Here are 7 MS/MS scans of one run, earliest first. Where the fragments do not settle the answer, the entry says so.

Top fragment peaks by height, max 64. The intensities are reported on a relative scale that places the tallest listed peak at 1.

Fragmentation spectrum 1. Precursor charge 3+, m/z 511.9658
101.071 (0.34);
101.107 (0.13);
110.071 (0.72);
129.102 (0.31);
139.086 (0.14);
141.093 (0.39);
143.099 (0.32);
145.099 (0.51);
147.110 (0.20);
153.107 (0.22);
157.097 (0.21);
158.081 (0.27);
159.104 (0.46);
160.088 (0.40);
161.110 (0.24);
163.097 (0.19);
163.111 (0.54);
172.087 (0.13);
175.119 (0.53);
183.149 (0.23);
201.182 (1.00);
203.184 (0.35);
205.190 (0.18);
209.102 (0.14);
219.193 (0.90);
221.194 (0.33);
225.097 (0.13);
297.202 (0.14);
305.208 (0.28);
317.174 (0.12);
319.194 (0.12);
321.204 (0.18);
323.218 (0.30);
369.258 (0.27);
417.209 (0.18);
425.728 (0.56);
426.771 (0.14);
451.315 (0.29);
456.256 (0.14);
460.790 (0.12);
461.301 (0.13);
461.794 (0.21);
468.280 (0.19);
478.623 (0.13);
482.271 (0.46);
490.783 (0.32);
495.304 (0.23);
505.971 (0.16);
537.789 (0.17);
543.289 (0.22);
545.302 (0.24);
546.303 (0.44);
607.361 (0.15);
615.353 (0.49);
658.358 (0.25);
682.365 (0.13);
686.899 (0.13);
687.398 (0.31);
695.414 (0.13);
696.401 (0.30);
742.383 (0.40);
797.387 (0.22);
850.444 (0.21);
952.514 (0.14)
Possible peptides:
- [iTRAQ8plex]-K[iTRAQ8plex]HDQLER (medium)
Interpreted peaks:
101.071 (0.34) <Imm-Q>;
101.107 (0.13) <none>;
110.071 (0.72) <Imm-H>;
129.102 (0.31) <none>;
139.086 (0.14) <none>;
141.093 (0.39) <none>;
143.099 (0.32) <none>;
145.099 (0.51) <none>;
147.110 (0.20) <none>;
153.107 (0.22) <none>;
157.097 (0.21) <none>;
158.081 (0.27) <none>;
159.104 (0.46) <none>;
160.088 (0.40) <none>;
161.110 (0.24) <none>;
163.097 (0.19) <none>;
163.111 (0.54) <none>;
172.087 (0.13) <none>;
175.119 (0.53) <y1>;
183.149 (0.23) <none>;
201.182 (1.00) <none>;
203.184 (0.35) <none>;
205.190 (0.18) <none>;
209.102 (0.14) <none>;
219.193 (0.90) <none>;
221.194 (0.33) <none>;
225.097 (0.13) <none>;
297.202 (0.14) <none>;
305.208 (0.28) <none>;
317.174 (0.12) <none>;
319.194 (0.12) <none>;
321.204 (0.18) <none>;
323.218 (0.30) <none>;
369.258 (0.27) <b1²⁺>;
417.209 (0.18) <none>;
425.728 (0.56) <none>;
426.771 (0.14) <none>;
451.315 (0.29) <none>;
456.256 (0.14) <none>;
460.790 (0.12) <none>;
461.301 (0.13) <none>;
461.794 (0.21) <none>;
468.280 (0.19) <none>;
478.623 (0.13) <none>;
482.271 (0.46) <none>;
490.783 (0.32) <none>;
495.304 (0.23) <b3²⁺>;
505.971 (0.16) <none>;
537.789 (0.17) <none>;
543.289 (0.22) <none>;
545.302 (0.24) <y4>;
546.303 (0.44) <none>;
607.361 (0.15) <b5-NH3²⁺>;
615.353 (0.49) <none>;
658.358 (0.25) <none>;
682.365 (0.13) <none>;
686.899 (0.13) <none>;
687.398 (0.31) <none>;
695.414 (0.13) <none>;
696.401 (0.30) <none>;
742.383 (0.40) <none>;
797.387 (0.22) <y6>;
850.444 (0.21) <none>;
952.514 (0.14) <none>

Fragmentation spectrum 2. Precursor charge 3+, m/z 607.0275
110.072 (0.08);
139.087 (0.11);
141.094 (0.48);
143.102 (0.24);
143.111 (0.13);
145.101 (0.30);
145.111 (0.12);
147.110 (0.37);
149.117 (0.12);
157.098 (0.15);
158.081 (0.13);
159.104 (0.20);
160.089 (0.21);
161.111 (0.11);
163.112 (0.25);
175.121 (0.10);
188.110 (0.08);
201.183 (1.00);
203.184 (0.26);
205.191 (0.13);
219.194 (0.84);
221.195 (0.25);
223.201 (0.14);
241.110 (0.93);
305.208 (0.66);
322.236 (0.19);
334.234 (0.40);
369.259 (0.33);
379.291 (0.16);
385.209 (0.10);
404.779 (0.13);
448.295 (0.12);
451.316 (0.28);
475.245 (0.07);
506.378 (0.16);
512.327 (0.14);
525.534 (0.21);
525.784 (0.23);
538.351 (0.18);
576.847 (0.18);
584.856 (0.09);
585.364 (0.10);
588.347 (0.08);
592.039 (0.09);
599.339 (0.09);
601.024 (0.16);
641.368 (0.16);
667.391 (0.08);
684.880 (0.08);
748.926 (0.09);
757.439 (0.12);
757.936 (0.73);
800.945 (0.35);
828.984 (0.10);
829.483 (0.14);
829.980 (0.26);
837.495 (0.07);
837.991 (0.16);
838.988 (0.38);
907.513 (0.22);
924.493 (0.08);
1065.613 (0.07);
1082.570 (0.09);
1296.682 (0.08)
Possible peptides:
- [iTRAQ8plex]-K[iTRAQ8plex]ASGAEESK[iTRAQ8plex] (fairly high)
Molecular formula: C57[13C]21H135N20[15N]3O25
Error: -0.5 ppm
Bonds covered: 7 of 8
Protein match: Endoplasmic reticulum transmembrane protein (C7M84_006418, A0A423TF23)
Order not fixed by the main ion series: G4-A5
Interpreted peaks:
110.072 (0.08) <none>;
139.087 (0.11) <none>;
141.094 (0.48) <none>;
143.102 (0.24) <none>;
143.111 (0.13) <none>;
145.101 (0.30) <none>;
145.111 (0.12) <none>;
147.110 (0.37) <none>;
149.117 (0.12) <none>;
157.098 (0.15) <none>;
158.081 (0.13) <none>;
159.104 (0.20) <none>;
160.089 (0.21) <none>;
161.111 (0.11) <none>;
163.112 (0.25) <none>;
175.121 (0.10) <none>;
188.110 (0.08) <none>;
201.183 (1.00) <none>;
203.184 (0.26) <none>;
205.191 (0.13) <none>;
219.194 (0.84) <none>;
221.195 (0.25) <none>;
223.201 (0.14) <none>;
241.110 (0.93) <none>;
305.208 (0.66) <none>;
322.236 (0.19) <none>;
334.234 (0.40) <none>;
369.259 (0.33) <b1²⁺>;
379.291 (0.16) <none>;
385.209 (0.10) <none>;
404.779 (0.13) <b2²⁺>;
448.295 (0.12) <b3²⁺>;
451.316 (0.28) <y1>;
475.245 (0.07) <none>;
506.378 (0.16) <none>;
512.327 (0.14) <b5²⁺>;
525.534 (0.21) <none>;
525.784 (0.23) <none>;
538.351 (0.18) <y2>;
576.847 (0.18) <b6²⁺>;
584.856 (0.09) <none>;
585.364 (0.10) <none>;
588.347 (0.08) <none>;
592.039 (0.09) <none>;
599.339 (0.09) <none>;
601.024 (0.16) <prec-H2O³⁺>;
641.368 (0.16) <b7²⁺>;
667.391 (0.08) <y3>;
684.880 (0.08) <b8²⁺>;
748.926 (0.09) <none>;
757.439 (0.12) <none>;
757.936 (0.73) <none>;
800.945 (0.35) <none>;
828.984 (0.10) <none>;
829.483 (0.14) <none>;
829.980 (0.26) <none>;
837.495 (0.07) <none>;
837.991 (0.16) <none>;
838.988 (0.38) <none>;
907.513 (0.22) <none>;
924.493 (0.08) <y6>;
1065.613 (0.07) <none>;
1082.570 (0.09) <y8>;
1296.682 (0.08) <none>

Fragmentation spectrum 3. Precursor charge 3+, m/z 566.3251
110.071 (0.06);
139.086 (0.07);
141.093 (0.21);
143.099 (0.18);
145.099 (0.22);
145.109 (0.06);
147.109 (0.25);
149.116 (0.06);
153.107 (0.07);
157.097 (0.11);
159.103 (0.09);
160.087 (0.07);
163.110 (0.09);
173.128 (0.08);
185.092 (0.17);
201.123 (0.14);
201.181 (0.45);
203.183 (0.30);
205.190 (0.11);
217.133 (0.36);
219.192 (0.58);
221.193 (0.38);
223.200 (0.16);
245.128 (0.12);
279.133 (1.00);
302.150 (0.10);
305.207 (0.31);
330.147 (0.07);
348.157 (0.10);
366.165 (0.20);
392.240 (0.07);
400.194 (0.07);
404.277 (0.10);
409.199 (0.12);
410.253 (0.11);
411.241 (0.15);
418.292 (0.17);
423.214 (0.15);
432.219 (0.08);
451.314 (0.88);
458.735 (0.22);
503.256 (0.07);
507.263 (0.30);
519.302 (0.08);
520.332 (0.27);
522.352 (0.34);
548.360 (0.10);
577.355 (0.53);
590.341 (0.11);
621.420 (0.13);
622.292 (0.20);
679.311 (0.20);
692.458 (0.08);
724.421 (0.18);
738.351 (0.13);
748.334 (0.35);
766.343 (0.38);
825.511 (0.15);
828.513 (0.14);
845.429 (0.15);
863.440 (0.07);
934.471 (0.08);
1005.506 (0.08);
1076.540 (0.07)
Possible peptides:
- [iTRAQ8plex]-VDAEGSAAAVAK[iTRAQ8plex] (high)
Molecular formula: C59[13C]14H125N19[15N]2O24
Error: -4.8 ppm
Bonds covered: 9 of 11
Protein match: Putative transport and Golgi organization protein 1 isoform X3 (C7M84_009112, A0A3R7MY47)
Order not fixed by the main ion series: E4-S6
Interpreted peaks:
110.071 (0.06) <none>;
139.086 (0.07) <none>;
141.093 (0.21) <none>;
143.099 (0.18) <none>;
145.099 (0.22) <none>;
145.109 (0.06) <none>;
147.109 (0.25) <none>;
149.116 (0.06) <none>;
153.107 (0.07) <none>;
157.097 (0.11) <none>;
159.103 (0.09) <none>;
160.087 (0.07) <none>;
163.110 (0.09) <none>;
173.128 (0.08) <none>;
185.092 (0.17) <none>;
201.123 (0.14) <none>;
201.181 (0.45) <none>;
203.183 (0.30) <none>;
205.190 (0.11) <none>;
217.133 (0.36) <none>;
219.192 (0.58) <none>;
221.193 (0.38) <none>;
223.200 (0.16) <none>;
245.128 (0.12) <none>;
279.133 (1.00) <none>;
302.150 (0.10) <none>;
305.207 (0.31) <none>;
330.147 (0.07) <none>;
348.157 (0.10) <none>;
366.165 (0.20) <none>;
392.240 (0.07) <none>;
400.194 (0.07) <none>;
404.277 (0.10) <b1>;
409.199 (0.12) <none>;
410.253 (0.11) <none>;
411.241 (0.15) <none>;
418.292 (0.17) <none>;
423.214 (0.15) <none>;
432.219 (0.08) <none>;
451.314 (0.88) <y1>;
458.735 (0.22) <none>;
503.256 (0.07) <none>;
507.263 (0.30) <none>;
519.302 (0.08) <b2>;
520.332 (0.27) <none>;
522.352 (0.34) <y2>;
548.360 (0.10) <none>;
577.355 (0.53) <none>;
590.341 (0.11) <b3>;
621.420 (0.13) <y3>;
622.292 (0.20) <none>;
679.311 (0.20) <none>;
692.458 (0.08) <y4>;
724.421 (0.18) <none>;
738.351 (0.13) <none>;
748.334 (0.35) <none>;
766.343 (0.38) <none>;
825.511 (0.15) <none>;
828.513 (0.14) <none>;
845.429 (0.15) <b6-H2O>;
863.440 (0.07) <b6>;
934.471 (0.08) <b7>;
1005.506 (0.08) <b8>;
1076.540 (0.07) <b9>

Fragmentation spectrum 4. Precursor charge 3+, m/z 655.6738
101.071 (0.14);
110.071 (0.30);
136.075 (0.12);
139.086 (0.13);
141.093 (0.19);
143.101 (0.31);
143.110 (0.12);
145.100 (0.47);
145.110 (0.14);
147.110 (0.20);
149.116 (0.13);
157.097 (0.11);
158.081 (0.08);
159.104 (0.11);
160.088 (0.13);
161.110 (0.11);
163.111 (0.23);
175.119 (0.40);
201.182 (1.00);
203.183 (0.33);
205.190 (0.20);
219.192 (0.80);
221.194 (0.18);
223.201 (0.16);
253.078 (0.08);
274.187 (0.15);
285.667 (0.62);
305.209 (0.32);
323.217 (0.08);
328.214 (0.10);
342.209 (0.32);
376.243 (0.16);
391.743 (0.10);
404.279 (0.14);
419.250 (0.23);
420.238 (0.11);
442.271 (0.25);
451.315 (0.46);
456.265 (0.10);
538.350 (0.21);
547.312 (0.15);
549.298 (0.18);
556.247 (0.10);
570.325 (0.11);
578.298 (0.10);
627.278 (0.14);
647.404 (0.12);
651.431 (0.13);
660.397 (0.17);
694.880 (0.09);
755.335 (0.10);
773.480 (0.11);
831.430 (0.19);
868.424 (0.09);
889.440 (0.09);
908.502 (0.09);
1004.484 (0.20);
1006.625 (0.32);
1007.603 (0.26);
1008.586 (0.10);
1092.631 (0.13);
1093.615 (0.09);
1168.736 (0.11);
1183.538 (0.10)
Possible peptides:
- [iTRAQ8plex]-HQLVEADIQAHEDR (high)
Molecular formula: C76[13C]7H133N26[15N]O28
Error: -1.2 ppm
Bonds covered: 10 of 13
Protein match: Spectrin alpha chain (C7M84_018870, A0A3R7LUE4)
Order not fixed by the main ion series: A6-D7, H11-D13
Interpreted peaks:
101.071 (0.14) <Imm-Q>;
110.071 (0.30) <Imm-H>;
136.075 (0.12) <none>;
139.086 (0.13) <none>;
141.093 (0.19) <none>;
143.101 (0.31) <none>;
143.110 (0.12) <none>;
145.100 (0.47) <none>;
145.110 (0.14) <none>;
147.110 (0.20) <none>;
149.116 (0.13) <none>;
157.097 (0.11) <none>;
158.081 (0.08) <none>;
159.104 (0.11) <none>;
160.088 (0.13) <none>;
161.110 (0.11) <none>;
163.111 (0.23) <none>;
175.119 (0.40) <y1>;
201.182 (1.00) <none>;
203.183 (0.33) <none>;
205.190 (0.20) <none>;
219.192 (0.80) <none>;
221.194 (0.18) <none>;
223.201 (0.16) <none>;
253.078 (0.08) <none>;
274.187 (0.15) <none>;
285.667 (0.62) <b2²⁺>;
305.209 (0.32) <whole tag>;
323.217 (0.08) <none>;
328.214 (0.10) <none>;
342.209 (0.32) <b3²⁺>;
376.243 (0.16) <none>;
391.743 (0.10) <b4²⁺>;
404.279 (0.14) <none>;
419.250 (0.23) <none>;
420.238 (0.11) <none>;
442.271 (0.25) <b1>;
451.315 (0.46) <none>;
456.265 (0.10) <b5²⁺>;
538.350 (0.21) <none>;
547.312 (0.15) <none>;
549.298 (0.18) <b7²⁺>;
556.247 (0.10) <y4>;
570.325 (0.11) <b2>;
578.298 (0.10) <none>;
627.278 (0.14) <y5>;
647.404 (0.12) <none>;
651.431 (0.13) <none>;
660.397 (0.17) <none>;
694.880 (0.09) <none>;
755.335 (0.10) <y6>;
773.480 (0.11) <none>;
831.430 (0.19) <none>;
868.424 (0.09) <y7>;
889.440 (0.09) <none>;
908.502 (0.09) <none>;
1004.484 (0.20) <none>;
1006.625 (0.32) <none>;
1007.603 (0.26) <none>;
1008.586 (0.10) <none>;
1092.631 (0.13) <none>;
1093.615 (0.09) <none>;
1168.736 (0.11) <none>;
1183.538 (0.10) <y10>

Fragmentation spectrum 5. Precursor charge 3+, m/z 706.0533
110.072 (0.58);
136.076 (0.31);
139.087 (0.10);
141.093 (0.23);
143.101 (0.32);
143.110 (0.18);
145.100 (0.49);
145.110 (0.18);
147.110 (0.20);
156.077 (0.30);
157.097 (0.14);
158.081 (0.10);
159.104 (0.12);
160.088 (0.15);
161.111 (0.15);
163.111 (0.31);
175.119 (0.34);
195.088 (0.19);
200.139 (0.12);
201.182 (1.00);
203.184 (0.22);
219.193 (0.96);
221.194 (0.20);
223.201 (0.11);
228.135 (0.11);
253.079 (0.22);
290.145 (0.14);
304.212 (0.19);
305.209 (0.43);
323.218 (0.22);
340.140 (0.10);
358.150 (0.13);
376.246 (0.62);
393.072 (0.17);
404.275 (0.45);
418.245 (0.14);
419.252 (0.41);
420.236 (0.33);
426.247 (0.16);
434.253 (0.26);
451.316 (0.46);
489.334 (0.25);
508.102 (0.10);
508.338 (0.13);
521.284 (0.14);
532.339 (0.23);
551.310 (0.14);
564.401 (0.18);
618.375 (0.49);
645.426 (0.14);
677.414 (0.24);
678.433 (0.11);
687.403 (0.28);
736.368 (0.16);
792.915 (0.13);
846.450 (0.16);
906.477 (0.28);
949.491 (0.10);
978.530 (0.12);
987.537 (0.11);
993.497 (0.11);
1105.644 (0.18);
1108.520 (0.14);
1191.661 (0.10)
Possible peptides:
- [iTRAQ8plex]-NIIGYGVEDEDRK[iTRAQ8plex] (fairly high)
Molecular formula: C78[13C]14H150N24[15N]2O30
Error: -1.9 ppm
Bonds covered: 6 of 12
Protein match: Pre-mRNA-processing factor 6 (C7M84_006704, A0A423TED8)
Order not fixed by the main ion series: G4-D9, E10-D11
Interpreted peaks:
110.072 (0.58) <none>;
136.076 (0.31) <Imm-Y>;
139.087 (0.10) <none>;
141.093 (0.23) <none>;
143.101 (0.32) <none>;
143.110 (0.18) <none>;
145.100 (0.49) <none>;
145.110 (0.18) <none>;
147.110 (0.20) <none>;
156.077 (0.30) <none>;
157.097 (0.14) <none>;
158.081 (0.10) <none>;
159.104 (0.12) <none>;
160.088 (0.15) <none>;
161.111 (0.15) <none>;
163.111 (0.31) <none>;
175.119 (0.34) <none>;
195.088 (0.19) <none>;
200.139 (0.12) <none>;
201.182 (1.00) <none>;
203.184 (0.22) <none>;
219.193 (0.96) <none>;
221.194 (0.20) <none>;
223.201 (0.11) <none>;
228.135 (0.11) <none>;
253.079 (0.22) <none>;
290.145 (0.14) <none>;
304.212 (0.19) <y2²⁺>;
305.209 (0.43) <whole tag>;
323.218 (0.22) <none>;
340.140 (0.10) <none>;
358.150 (0.13) <none>;
376.246 (0.62) <none>;
393.072 (0.17) <none>;
404.275 (0.45) <none>;
418.245 (0.14) <none>;
419.252 (0.41) <b1>;
420.236 (0.33) <none>;
426.247 (0.16) <y4²⁺>;
434.253 (0.26) <none>;
451.316 (0.46) <y1>;
489.334 (0.25) <none>;
508.102 (0.10) <none>;
508.338 (0.13) <none>;
521.284 (0.14) <none>;
532.339 (0.23) <b2>;
551.310 (0.14) <none>;
564.401 (0.18) <none>;
618.375 (0.49) <none>;
645.426 (0.14) <b3>;
677.414 (0.24) <none>;
678.433 (0.11) <none>;
687.403 (0.28) <none>;
736.368 (0.16) <y10²⁺>;
792.915 (0.13) <y11²⁺>;
846.450 (0.16) <none>;
906.477 (0.28) <none>;
949.491 (0.10) <y5-NH3>;
978.530 (0.12) <none>;
987.537 (0.11) <none>;
993.497 (0.11) <none>;
1105.644 (0.18) <none>;
1108.520 (0.14) <none>;
1191.661 (0.10) <none>

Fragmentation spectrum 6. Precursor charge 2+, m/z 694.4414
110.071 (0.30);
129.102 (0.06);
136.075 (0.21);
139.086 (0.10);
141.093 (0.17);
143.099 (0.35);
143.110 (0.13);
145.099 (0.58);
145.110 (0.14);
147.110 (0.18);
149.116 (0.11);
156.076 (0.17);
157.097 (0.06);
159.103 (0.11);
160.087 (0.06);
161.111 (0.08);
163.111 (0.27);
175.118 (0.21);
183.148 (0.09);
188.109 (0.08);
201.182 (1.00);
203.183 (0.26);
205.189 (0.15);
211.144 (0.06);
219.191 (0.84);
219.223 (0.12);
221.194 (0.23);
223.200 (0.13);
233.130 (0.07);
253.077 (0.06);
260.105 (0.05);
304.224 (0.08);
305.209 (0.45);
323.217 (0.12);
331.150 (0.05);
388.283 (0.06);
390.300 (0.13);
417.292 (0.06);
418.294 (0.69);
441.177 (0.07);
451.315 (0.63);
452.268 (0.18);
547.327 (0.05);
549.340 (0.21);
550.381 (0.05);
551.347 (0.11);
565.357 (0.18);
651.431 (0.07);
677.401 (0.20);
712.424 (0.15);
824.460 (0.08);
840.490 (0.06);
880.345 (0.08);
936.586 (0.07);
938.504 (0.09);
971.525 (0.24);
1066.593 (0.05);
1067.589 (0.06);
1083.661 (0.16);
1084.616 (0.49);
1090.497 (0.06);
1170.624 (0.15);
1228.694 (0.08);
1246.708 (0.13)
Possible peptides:
- [iTRAQ8plex]-FVSVTVK[iTRAQ8plex] (fairly high)
Molecular formula: C51[13C]14H110N14[15N]2O16
Error: -1.0 ppm
Bonds covered: 4 of 6
Protein match: Cj-cadherin (C7M84_005469, A0A3R7SUQ8)
Order not fixed by the main ion series: F1-V2, S3-V4
Interpreted peaks:
110.071 (0.30) <none>;
129.102 (0.06) <none>;
136.075 (0.21) <none>;
139.086 (0.10) <none>;
141.093 (0.17) <none>;
143.099 (0.35) <none>;
143.110 (0.13) <none>;
145.099 (0.58) <none>;
145.110 (0.14) <none>;
147.110 (0.18) <none>;
149.116 (0.11) <none>;
156.076 (0.17) <none>;
157.097 (0.06) <none>;
159.103 (0.11) <none>;
160.087 (0.06) <none>;
161.111 (0.08) <none>;
163.111 (0.27) <none>;
175.118 (0.21) <none>;
183.148 (0.09) <none>;
188.109 (0.08) <none>;
201.182 (1.00) <none>;
203.183 (0.26) <none>;
205.189 (0.15) <none>;
211.144 (0.06) <none>;
219.191 (0.84) <none>;
219.223 (0.12) <none>;
221.194 (0.23) <none>;
223.200 (0.13) <none>;
233.130 (0.07) <none>;
253.077 (0.06) <none>;
260.105 (0.05) <none>;
304.224 (0.08) <none>;
305.209 (0.45) <whole tag>;
323.217 (0.12) <none>;
331.150 (0.05) <none>;
388.283 (0.06) <none>;
390.300 (0.13) <none>;
417.292 (0.06) <none>;
418.294 (0.69) <none>;
441.177 (0.07) <none>;
451.315 (0.63) <y1>;
452.268 (0.18) <none>;
547.327 (0.05) <none>;
549.340 (0.21) <none>;
550.381 (0.05) <y2>;
551.347 (0.11) <b2>;
565.357 (0.18) <none>;
651.431 (0.07) <y3>;
677.401 (0.20) <none>;
712.424 (0.15) <none>;
824.460 (0.08) <none>;
840.490 (0.06) <none>;
880.345 (0.08) <none>;
936.586 (0.07) <none>;
938.504 (0.09) <none>;
971.525 (0.24) <none>;
1066.593 (0.05) <none>;
1067.589 (0.06) <none>;
1083.661 (0.16) <none>;
1084.616 (0.49) <none>;
1090.497 (0.06) <none>;
1170.624 (0.15) <none>;
1228.694 (0.08) <none>;
1246.708 (0.13) <none>

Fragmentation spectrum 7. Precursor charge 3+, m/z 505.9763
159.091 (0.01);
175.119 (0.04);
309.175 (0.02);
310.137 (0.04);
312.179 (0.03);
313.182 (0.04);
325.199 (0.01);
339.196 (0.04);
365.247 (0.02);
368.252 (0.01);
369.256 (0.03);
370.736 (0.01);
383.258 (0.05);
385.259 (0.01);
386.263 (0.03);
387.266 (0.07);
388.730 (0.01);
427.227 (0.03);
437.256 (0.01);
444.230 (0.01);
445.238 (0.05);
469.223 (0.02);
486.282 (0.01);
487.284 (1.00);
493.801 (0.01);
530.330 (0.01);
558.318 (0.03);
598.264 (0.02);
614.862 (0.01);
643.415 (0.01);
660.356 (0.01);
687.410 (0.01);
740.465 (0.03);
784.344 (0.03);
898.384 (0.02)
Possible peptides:
- [iTRAQ8plex]-RSEVPLELIR (fairly high)
Molecular formula: C60[13C]7H118N19[15N]O19
Error: -1.1 ppm
Bonds covered: 7 of 9
Order not fixed by the main ion series: R1-E3
Interpreted peaks:
159.091 (0.01) <none>;
175.119 (0.04) <y1>;
309.175 (0.02) <none>;
310.137 (0.04) <none>;
312.179 (0.03) <none>;
313.182 (0.04) <none>;
325.199 (0.01) <none>;
339.196 (0.04) <b3²⁺>;
365.247 (0.02) <none>;
368.252 (0.01) <none>;
369.256 (0.03) <none>;
370.736 (0.01) <y6²⁺>;
383.258 (0.05) <none>;
385.259 (0.01) <none>;
386.263 (0.03) <none>;
387.266 (0.07) <none>;
388.730 (0.01) <b4²⁺>;
427.227 (0.03) <none>;
437.256 (0.01) <b5²⁺>;
444.230 (0.01) <none>;
445.238 (0.05) <none>;
469.223 (0.02) <none>;
486.282 (0.01) <none>;
487.284 (1.00) <none>;
493.801 (0.01) <b6²⁺>;
530.330 (0.01) <y4>;
558.318 (0.03) <b7²⁺>;
598.264 (0.02) <none>;
614.862 (0.01) <b8²⁺>;
643.415 (0.01) <y5>;
660.356 (0.01) <b3-NH3>;
687.410 (0.01) <none>;
740.465 (0.03) <y6>;
784.344 (0.03) <none>;
898.384 (0.02) <none>

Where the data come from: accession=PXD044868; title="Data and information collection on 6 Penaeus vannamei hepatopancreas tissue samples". The analysed material came from Penaeus vannamei. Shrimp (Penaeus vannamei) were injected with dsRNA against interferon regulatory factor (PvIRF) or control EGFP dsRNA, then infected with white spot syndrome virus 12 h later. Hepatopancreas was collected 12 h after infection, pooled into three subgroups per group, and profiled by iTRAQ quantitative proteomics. The sample: material: hepatopancreas; treatment: white spot syndrome virus infection; time: 12 h post infection. The proteins underwent trypsin digestion. The instrument was Q Exactive HF.